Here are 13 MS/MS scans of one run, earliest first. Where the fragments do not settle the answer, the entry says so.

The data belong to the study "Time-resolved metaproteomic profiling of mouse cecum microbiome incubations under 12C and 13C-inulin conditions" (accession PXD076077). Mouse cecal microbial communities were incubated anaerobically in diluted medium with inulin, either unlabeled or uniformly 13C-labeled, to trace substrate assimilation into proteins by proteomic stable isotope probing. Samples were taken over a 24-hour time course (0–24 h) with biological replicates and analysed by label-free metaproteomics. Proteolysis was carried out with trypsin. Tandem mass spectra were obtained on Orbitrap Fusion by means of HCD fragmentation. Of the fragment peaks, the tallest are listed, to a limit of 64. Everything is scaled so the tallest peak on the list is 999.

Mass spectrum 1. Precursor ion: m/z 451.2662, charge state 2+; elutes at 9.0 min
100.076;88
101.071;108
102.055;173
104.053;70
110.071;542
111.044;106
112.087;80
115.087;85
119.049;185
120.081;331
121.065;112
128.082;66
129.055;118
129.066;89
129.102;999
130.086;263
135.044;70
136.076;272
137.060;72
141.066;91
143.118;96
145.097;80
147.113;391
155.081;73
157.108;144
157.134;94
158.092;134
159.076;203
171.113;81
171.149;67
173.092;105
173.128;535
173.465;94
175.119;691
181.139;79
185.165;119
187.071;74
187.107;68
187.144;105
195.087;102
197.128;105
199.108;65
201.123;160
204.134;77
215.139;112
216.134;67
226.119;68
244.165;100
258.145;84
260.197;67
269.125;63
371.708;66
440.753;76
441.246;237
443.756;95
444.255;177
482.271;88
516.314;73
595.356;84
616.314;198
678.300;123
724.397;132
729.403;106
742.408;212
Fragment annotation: 102.055 (imm. E), 112.087 (imm. R-NH3), 157.108 (y1-H2O), 158.092 (y1-NH3), 175.119 (y1), 371.708 (y6++), 440.753 (precursor-H2O++), 441.246 (precursor-NH3++), 482.271 (b4), 516.314 (y4), 595.356 (b5), 724.397 (b6), 742.408 (y6)
Shortlist: {"RPEVIER via the M+3 peak": 0.90}

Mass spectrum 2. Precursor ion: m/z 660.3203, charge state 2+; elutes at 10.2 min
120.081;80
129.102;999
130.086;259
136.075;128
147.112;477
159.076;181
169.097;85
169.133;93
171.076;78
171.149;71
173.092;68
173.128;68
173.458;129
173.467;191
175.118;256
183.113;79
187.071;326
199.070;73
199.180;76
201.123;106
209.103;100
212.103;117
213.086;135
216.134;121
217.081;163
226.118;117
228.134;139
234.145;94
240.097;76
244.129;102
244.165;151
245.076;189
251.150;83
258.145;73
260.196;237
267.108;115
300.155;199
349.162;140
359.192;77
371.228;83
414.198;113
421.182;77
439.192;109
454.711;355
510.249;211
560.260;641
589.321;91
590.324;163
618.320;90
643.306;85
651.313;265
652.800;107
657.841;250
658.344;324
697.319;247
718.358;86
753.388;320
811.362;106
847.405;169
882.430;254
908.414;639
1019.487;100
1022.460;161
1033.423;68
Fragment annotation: 129.102 (y1-H2O), 130.086 (y1-NH3), 147.112 (y1), 159.076 (a2), 187.071 (b2), 240.097 (b3-H2O), 260.196 (y2), 371.228 (y3-H2O), 589.321 (y5), 651.313 (precursor-H2O++), 718.358 (y6), 847.405 (y7)
Shortlist: {"EGASKEEAEQ(deam)IK": 0.95}

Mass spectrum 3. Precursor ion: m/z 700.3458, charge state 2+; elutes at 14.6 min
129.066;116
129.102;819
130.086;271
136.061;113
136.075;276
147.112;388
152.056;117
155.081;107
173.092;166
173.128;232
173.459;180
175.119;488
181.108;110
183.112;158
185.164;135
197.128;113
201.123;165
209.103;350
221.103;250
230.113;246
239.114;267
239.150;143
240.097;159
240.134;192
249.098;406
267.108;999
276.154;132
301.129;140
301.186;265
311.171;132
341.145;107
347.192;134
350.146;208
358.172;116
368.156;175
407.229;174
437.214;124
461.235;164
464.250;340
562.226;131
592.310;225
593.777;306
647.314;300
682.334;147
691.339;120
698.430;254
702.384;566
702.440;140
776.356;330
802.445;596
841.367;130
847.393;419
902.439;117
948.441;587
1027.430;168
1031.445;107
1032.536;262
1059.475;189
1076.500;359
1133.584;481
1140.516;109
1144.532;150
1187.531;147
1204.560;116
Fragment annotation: 175.119 (y1), 239.150 (b2-H2O), 240.134 (b2-NH3), 437.214 (y3), 841.367 (y7), 1027.430 (y9), 1140.516 (y10)
Shortlist: {"KQIADTTSDFDR via the M+3 peak": 0.85}

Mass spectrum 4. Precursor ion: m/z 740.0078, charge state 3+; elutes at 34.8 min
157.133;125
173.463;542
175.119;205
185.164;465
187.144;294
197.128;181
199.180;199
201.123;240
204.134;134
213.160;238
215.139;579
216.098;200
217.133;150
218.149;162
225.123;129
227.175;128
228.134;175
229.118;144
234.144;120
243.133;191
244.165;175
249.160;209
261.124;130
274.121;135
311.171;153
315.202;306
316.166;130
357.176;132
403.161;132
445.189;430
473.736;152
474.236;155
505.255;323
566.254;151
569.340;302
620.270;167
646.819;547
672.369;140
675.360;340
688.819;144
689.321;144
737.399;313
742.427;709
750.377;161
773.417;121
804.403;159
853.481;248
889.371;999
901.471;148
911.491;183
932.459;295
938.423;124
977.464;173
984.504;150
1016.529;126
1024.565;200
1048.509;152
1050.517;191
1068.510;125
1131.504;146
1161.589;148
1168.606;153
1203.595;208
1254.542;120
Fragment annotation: 234.144 (y2), 445.189 (y8++), 620.270 (y5), 889.371 (y8), 1024.565 (b9), 1168.606 (b11)
Shortlist: {"LGIHQINTFSGC(cam)PGDC(cam)PESK via the M+1 peak": 0.60}

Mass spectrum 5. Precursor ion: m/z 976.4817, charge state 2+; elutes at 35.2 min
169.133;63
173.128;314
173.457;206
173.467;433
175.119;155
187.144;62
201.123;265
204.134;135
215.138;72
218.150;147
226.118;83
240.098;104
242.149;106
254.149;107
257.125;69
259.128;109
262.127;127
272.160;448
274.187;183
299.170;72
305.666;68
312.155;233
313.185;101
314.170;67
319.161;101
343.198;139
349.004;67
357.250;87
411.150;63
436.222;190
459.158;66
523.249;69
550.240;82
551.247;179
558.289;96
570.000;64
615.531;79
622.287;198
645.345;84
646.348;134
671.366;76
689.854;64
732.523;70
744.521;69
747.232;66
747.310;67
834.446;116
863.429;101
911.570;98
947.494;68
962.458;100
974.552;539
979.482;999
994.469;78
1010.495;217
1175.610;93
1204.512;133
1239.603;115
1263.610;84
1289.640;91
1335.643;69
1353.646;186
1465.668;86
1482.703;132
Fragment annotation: 175.119 (y1), 242.149 (b2), 313.185 (b3), 962.458 (y8), 1175.610 (b10), 1289.640 (b11), 1335.643 (y11)
Shortlist: {"IQAM(ox)REMIVSNTEEQR via the M+1 peak": 0.35, "IQAMREM(ox)IVSNTEEQR via the M+1 peak": 0.15}
These differ only in where the modification sits.

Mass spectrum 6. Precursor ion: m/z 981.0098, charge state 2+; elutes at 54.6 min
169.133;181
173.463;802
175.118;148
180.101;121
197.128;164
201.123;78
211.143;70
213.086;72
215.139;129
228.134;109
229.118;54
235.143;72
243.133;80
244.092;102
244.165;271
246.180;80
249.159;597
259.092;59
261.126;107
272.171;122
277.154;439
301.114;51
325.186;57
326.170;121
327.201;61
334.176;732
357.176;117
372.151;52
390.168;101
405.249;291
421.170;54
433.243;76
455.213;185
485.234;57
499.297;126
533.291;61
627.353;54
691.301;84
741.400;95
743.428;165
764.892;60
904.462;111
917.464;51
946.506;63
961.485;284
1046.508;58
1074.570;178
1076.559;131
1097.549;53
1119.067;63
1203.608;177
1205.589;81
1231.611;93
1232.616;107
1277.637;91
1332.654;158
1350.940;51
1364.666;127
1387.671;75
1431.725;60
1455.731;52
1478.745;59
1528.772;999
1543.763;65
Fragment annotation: -
Shortlist: unknown

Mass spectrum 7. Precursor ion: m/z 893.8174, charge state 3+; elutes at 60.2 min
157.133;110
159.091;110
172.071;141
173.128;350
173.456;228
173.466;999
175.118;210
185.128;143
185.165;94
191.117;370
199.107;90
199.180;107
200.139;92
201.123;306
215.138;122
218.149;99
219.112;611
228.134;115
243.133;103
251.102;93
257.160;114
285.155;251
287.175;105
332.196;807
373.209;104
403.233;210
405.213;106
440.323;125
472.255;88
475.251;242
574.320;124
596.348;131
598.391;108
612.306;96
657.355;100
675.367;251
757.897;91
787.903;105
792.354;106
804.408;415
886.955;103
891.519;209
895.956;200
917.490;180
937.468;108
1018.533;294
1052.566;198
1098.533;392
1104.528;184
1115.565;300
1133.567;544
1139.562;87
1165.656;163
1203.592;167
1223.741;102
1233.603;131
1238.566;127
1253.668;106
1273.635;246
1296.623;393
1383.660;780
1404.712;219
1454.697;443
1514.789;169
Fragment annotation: 440.323 (b4), 574.320 (b12-H2O++), 598.391 (b6), 757.897 (y13++), 1018.533 (b20-NH3++), 1052.566 (b11), 1104.528 (y9), 1165.656 (b12), 1203.592 (y10), 1514.789 (y13)
Shortlist: {"KVVISAPAGNDLPTIVFNTN(deam)HETLK": 0.30, "KVVISAPAGNDLPTIVFN(deam)TNHETLK": 0.20}
These differ only in where the modification sits.

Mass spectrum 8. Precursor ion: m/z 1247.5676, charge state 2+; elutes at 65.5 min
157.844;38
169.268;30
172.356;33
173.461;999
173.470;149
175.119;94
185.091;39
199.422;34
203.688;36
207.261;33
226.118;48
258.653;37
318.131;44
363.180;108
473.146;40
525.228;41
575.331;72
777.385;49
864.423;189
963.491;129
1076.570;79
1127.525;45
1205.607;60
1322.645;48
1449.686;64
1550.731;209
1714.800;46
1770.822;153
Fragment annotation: 175.119 (y1), 318.131 (TES internal), 363.180 (y3), 575.331 (y5), 777.385 (y7), 864.423 (y8), 963.491 (y9), 1076.570 (y10), 1205.607 (y11), 1449.686 (y13)
Shortlist: {"ASATESYGYNEDEIVSSDIVGMR via the M+1 peak": 0.85}

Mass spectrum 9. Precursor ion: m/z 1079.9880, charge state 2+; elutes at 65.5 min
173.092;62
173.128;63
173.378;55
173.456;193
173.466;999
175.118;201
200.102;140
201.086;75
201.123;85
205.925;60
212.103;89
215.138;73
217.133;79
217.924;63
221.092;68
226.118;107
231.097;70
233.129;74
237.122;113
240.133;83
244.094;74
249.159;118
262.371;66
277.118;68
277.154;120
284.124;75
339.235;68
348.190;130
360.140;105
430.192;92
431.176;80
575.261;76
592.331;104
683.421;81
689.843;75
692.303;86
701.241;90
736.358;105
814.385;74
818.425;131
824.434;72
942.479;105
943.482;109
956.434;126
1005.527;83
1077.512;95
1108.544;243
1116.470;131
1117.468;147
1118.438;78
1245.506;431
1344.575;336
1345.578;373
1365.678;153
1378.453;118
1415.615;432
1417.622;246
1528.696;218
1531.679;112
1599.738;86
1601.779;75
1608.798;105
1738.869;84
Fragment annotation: 175.118 (y1), 200.102 (b2), 284.124 (b3-NH3), 360.140 (TEE internal), 430.192 (b4), 431.176 (TEEA internal), 814.385 (b8), 956.434 (y7), 1116.470 (y8), 1117.468 (y8 iso1), 1245.506 (y9), 1344.575 (y10), 1345.578 (y10 iso1), 1415.615 (y11), 1528.696 (y12), 1599.738 (y13)
Shortlist: {"AQTEEALAVEC(cam)GYWNNFR via the M+1 peak": 0.99}

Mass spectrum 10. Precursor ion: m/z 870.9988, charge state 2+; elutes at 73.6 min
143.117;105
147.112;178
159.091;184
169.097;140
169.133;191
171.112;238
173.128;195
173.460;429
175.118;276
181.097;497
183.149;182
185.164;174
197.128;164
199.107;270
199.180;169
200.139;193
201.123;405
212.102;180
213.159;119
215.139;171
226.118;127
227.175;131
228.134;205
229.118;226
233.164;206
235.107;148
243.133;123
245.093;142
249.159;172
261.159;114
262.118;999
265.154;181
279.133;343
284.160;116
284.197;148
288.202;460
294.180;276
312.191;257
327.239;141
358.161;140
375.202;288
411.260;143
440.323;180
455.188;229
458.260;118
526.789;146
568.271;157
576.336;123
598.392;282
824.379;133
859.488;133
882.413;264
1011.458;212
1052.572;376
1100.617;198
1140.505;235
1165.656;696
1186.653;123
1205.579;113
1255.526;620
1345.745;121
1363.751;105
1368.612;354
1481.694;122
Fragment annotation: 265.154 (y2), 327.239 (b3), 440.323 (b4), 526.789 (b11++), 576.336 (y5), 598.392 (b6), 1052.572 (b11), 1165.656 (b12), 1345.745 (b14-H2O), 1363.751 (b14)
Shortlist: {"KVVISAPAGNDLPTIVF": 0.90}

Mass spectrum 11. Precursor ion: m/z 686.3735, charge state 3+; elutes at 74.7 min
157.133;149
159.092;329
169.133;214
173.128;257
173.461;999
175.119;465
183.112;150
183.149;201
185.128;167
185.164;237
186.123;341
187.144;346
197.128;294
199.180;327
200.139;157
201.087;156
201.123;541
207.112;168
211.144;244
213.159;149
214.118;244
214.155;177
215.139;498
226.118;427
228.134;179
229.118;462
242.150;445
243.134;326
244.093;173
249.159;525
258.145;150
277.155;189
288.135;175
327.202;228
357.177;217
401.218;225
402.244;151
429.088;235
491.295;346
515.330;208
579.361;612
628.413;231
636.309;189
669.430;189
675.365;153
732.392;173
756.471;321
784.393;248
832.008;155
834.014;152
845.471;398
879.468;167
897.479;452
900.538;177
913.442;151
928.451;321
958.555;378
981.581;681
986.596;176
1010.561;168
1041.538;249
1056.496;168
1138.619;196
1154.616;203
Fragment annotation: 175.119 (y1), 402.244 (y3), 491.295 (y8++), 515.330 (y4), 628.413 (y5), 756.471 (y6), 981.581 (y8)
Shortlist: {"MSIQDISTVTPQQLINIR": 0.90}

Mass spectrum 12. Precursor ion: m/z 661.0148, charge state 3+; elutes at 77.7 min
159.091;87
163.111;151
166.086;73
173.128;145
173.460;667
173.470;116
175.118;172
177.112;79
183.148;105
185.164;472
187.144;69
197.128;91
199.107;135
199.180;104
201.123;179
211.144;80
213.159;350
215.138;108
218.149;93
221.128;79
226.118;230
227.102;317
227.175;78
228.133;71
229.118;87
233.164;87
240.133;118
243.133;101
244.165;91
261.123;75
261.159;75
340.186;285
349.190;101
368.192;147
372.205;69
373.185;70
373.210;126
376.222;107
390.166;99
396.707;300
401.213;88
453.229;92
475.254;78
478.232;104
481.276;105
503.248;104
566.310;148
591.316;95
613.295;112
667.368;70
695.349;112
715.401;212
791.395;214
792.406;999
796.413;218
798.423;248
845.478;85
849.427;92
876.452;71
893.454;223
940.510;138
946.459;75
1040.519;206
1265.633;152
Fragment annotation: 175.118 (y1), 185.164 (a2), 213.159 (b2), 340.186 (PEL internal), 373.185 (PQF internal), 376.222 (b3), 390.166 (YPE internal), 396.707 (y6++), 453.229 (y3), 503.248 (YPEL internal), 566.310 (y4), 695.349 (y5), 715.401 (b6), 792.406 (y6), 893.454 (y7), 940.510 (b8), 1040.519 (y8), 1265.633 (y10)
Shortlist: {"IVYPELPQFTPEIFMR via the M+1 peak": 0.99}

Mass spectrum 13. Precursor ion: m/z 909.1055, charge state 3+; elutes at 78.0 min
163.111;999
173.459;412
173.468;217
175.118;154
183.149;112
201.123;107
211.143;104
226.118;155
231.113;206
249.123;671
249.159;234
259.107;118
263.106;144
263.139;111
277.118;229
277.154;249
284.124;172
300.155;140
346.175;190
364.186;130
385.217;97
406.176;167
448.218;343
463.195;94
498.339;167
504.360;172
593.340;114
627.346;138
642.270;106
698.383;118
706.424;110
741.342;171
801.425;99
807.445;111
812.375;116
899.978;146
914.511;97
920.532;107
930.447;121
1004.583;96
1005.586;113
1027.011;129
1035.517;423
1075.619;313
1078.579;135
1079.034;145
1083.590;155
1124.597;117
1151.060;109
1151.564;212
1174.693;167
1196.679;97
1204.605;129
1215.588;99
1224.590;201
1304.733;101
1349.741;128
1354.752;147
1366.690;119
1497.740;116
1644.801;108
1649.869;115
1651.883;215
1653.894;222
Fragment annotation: 249.123 (a2), 259.107 (b2-H2O), 277.118 (b2), 385.217 (y3), 406.176 (b3-H2O), 463.195 (b4-H2O), 627.346 (y5), 698.383 (y6), 930.447 (y16++), 1027.011 (y18-NH3++), 1035.517 (y18++), 1079.034 (y19++), 1151.060 (y21++), 1151.564 (y21++ iso1), 1215.588 (y22-H2O++), 1224.590 (y22++), 1366.690 (y12), 1497.740 (y13), 1644.801 (y14)
Shortlist: {"EFFGSSPLSQFMDQTNPLAELTHK via the M+1 peak": 0.90}